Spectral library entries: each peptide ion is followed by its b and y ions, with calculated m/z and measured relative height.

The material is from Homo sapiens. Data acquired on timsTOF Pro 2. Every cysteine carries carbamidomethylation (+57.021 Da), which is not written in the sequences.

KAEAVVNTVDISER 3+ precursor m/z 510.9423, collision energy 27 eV
'329.182': 0.335 (b3)
'391.194': 0.280 (y3)
'400.219': 0.055 (b4)
'499.287': 0.220 (b5)
'504.278': 0.253 (y4)
'514.275': 0.192 (b10++)
'598.356': 0.275 (b6)
'619.305': 1.000 (y5)
'712.399': 0.137 (b7)
'718.373': 0.324 (y6)
'813.446': 0.060 (b8)
'819.421': 0.115 (y7)
'933.464': 0.214 (y8)

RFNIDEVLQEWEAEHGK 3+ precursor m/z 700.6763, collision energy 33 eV
'341.193': 0.422 (y3)
'388.190': 0.156 (b6++)
'437.725': 1.000 (b7++)
'470.236': 0.484 (y4)
'493.222': 0.594 (y8++)
'494.267': 0.734 (b8++)
'531.304': 0.172 (b4)
'541.273': 0.578 (y5)
'557.252': 0.953 (y9++)
'613.794': 0.969 (y10++)
'622.817': 0.859 (b10++)
'646.331': 0.344 (b5)
'663.328': 0.719 (y11++)
'670.315': 0.703 (y6)
'775.373': 0.719 (b6)
'780.378': 0.766 (b12++)
'856.395': 0.766 (y7)
'874.442': 0.969 (b7)
'985.437': 0.578 (y8)
'987.526': 0.344 (b8)
'1113.496': 0.578 (y9)
'1244.627': 0.172 (b10)

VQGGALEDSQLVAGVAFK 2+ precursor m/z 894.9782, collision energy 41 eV
'228.134': 0.232 (b2)
'285.156': 0.228 (b3)
'294.181': 0.423 (y2)
'342.177': 0.315 (b4)
'365.218': 0.849 (y3)
'413.214': 0.453 (b5)
'464.287': 0.225 (y4)
'521.308': 0.715 (y5)
'526.298': 0.550 (b6)
'592.345': 1.000 (y6)
'655.341': 0.510 (b7)
'691.414': 0.530 (y7)
'770.368': 0.154 (b8)
'804.498': 0.366 (y8)
'857.400': 0.128 (b9)
'932.556': 0.211 (y9)
'985.458': 0.198 (b10)
'1019.588': 0.258 (y10)
'1098.543': 0.151 (b11)
'1134.615': 0.319 (y11)
'1197.611': 0.124 (b12)
'1263.658': 0.161 (y12)
'1268.648': 0.037 (b13)
'1325.670': 0.034 (b14)
'1376.742': 0.114 (y13)
'1424.738': 0.037 (b15)
'1447.779': 0.174 (y14)
'1561.822': 0.185 (y16)

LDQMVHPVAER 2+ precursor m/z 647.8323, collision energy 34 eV
'357.177': 0.577 (b3)
'375.199': 0.423 (y3)
'474.267': 0.539 (y4)
'488.217': 0.212 (b4)
'571.320': 1.000 (y5)
'587.286': 0.942 (b5)
'708.379': 0.500 (y6)
'724.345': 0.981 (b6)
'807.447': 0.481 (y7)
'938.488': 0.192 (y8)
'1066.546': 0.442 (y9)

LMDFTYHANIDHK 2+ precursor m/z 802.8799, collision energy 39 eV
'360.159': 0.786 (b3)
'512.283': 0.595 (y4)
'608.275': 0.548 (b5)
'626.326': 0.738 (y5)
'697.363': 0.286 (y6)
'834.422': 0.524 (y7)
'997.485': 0.262 (y8)
'1206.561': 1.000 (b10)

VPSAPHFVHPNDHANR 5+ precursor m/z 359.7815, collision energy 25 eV
'289.162': 0.404 (y2)
'306.646': 0.466 (y5++)
'360.199': 1.000 (y3)
'363.668': 0.349 (y6++)
'412.194': 0.404 (y7++)
'480.723': 0.247 (y8++)
'497.258': 0.473 (y4)
'530.258': 0.356 (y9++)
'592.304': 0.281 (b11++)
'603.792': 0.363 (y10++)
'612.285': 0.267 (y5)
'726.328': 0.260 (y6)
'823.381': 0.418 (y7)
'960.439': 0.075 (y8)

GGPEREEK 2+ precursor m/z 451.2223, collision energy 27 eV
'276.155': 1.000 (y2)
'405.198': 0.905 (y3)
'497.247': 0.428 (b5)
'561.299': 0.937 (y4)
'626.289': 0.651 (b6)
'690.342': 0.508 (y5)
'755.332': 0.397 (b7)
'787.394': 0.667 (y6)